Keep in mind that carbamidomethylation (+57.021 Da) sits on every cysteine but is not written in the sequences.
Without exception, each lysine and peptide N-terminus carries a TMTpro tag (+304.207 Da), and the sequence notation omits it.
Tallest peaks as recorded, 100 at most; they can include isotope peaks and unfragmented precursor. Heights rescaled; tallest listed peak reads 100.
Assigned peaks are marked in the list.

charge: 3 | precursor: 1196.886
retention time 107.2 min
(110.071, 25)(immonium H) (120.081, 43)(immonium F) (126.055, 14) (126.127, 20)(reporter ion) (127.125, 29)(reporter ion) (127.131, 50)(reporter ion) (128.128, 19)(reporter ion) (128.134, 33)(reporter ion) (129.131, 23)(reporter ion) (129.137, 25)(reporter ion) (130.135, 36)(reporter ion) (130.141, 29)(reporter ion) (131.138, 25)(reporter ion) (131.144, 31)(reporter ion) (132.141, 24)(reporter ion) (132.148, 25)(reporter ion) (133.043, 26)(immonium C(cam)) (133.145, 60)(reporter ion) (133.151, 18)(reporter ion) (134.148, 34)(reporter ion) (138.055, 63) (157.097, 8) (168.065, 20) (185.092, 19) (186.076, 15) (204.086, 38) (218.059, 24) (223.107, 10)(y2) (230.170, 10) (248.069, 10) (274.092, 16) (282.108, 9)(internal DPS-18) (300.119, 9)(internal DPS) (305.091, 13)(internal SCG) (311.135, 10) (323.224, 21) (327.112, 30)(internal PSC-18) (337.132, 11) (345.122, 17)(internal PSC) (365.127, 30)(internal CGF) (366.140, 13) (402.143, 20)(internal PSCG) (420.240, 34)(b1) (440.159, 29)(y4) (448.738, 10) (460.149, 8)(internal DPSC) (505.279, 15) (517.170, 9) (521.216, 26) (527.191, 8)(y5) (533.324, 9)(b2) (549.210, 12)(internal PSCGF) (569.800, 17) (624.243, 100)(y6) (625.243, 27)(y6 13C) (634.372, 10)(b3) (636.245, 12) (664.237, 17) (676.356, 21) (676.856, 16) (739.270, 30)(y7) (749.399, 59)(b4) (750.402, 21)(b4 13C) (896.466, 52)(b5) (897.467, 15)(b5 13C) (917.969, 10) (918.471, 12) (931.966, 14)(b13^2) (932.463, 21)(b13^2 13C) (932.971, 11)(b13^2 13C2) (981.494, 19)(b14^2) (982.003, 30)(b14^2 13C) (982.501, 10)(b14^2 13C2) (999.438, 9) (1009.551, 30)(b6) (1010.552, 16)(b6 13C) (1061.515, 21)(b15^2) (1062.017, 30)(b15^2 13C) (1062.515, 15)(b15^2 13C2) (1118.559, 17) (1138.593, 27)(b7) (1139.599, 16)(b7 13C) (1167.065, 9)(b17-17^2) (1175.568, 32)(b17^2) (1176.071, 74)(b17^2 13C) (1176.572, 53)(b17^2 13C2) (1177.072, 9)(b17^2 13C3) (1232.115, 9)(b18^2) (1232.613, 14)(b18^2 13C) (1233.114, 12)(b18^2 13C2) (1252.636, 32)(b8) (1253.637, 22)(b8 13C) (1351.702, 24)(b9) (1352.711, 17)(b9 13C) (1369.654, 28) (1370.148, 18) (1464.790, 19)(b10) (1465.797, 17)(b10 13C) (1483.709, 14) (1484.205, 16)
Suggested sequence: DLTDFLENVLTCHVCLDICNIDPSCGFG
Probability correct: 99%
Molecular formula: C147[13C]7H239N37[15N]2O51S4; Calculated mass: 3587.6366 Da; Matched intensity: 76%; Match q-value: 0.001; Protein's organism: Homo sapiens; Termini: one end was not made by the enzyme; Residues the ladder does not order: T11-H13, L16-D17, C19-I21, C25-G26, F27-G28

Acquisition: organism=Homo sapiens. Protease: trypsin. Acquired on Orbitrap Exploris 480 with HCD.